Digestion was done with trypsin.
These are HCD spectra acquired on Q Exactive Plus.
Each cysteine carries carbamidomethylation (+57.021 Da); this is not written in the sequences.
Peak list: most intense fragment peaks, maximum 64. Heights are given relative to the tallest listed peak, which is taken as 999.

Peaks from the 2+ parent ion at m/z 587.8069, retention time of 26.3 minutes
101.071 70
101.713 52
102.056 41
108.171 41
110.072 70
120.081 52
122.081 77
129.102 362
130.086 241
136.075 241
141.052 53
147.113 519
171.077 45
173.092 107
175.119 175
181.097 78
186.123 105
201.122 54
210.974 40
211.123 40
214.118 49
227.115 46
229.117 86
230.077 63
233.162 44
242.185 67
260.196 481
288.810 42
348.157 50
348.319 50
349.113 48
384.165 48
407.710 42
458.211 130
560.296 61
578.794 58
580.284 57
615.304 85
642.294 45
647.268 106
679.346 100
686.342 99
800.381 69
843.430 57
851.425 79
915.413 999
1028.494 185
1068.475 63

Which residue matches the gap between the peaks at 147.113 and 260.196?
The match is leucine or isoleucine (L/I): gap 113.083, residue mass 113.084.

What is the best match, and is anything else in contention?
- SREEIANDIK: 99%

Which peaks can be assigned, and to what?
915.413 = b8; 147.113 = y1; 260.196 = y2; 129.102 = y1-H2O; 130.086 = y1-NH3; 1028.494 = b9; 458.211 = b8^2; 686.342 = b6; 229.117 = internal DI; 615.304 = b5; 800.381 = b7; 242.185 = y2-H2O; 230.077 = internal ND; 560.296 = y5; 578.794 = precursor-H2O^2; 201.122 = internal DI-CO; 227.115 = b2-NH3; 102.056 = E immonium